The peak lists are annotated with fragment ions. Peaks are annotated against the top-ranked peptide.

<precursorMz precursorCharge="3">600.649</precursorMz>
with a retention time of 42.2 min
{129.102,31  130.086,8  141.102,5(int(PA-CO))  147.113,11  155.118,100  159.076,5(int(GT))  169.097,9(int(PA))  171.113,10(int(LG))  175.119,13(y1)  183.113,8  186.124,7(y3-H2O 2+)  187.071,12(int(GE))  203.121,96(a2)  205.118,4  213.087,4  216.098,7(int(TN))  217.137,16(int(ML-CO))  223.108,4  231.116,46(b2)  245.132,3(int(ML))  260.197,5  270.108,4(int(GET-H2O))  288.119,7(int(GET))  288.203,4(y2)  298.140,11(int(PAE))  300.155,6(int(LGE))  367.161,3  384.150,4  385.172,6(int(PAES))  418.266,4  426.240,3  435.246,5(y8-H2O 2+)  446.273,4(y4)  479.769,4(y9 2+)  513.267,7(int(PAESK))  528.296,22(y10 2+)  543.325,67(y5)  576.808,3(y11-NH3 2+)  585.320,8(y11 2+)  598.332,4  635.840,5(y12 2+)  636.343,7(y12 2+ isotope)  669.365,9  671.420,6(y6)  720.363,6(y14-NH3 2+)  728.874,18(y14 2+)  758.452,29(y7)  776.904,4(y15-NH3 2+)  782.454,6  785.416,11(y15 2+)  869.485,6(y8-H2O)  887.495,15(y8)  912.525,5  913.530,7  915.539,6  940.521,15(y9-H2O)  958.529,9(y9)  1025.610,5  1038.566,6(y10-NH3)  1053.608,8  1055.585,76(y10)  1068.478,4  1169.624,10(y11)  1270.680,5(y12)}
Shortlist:
#1 VMLGETNPAESKPGTIR (prob. 99%)
Modified residues: none; Elemental formula: C76H130N22O26S; Monoisotopic mass: 1798.9247 Da; Matched intensity: 72%; Cleavages seen: 13 of 16; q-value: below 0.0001; From protein: Nucleoside diphosphate kinase (LOC127372923, A0A8C4GH80)

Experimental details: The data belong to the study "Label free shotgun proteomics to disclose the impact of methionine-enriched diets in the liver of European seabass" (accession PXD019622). Material from Dicentrarchus labrax was analysed. Sample conditions: material: liver; time: 85 days of feeding. The enzyme used for digestion was trypsin. Mass spectrometer used: Q Exactive.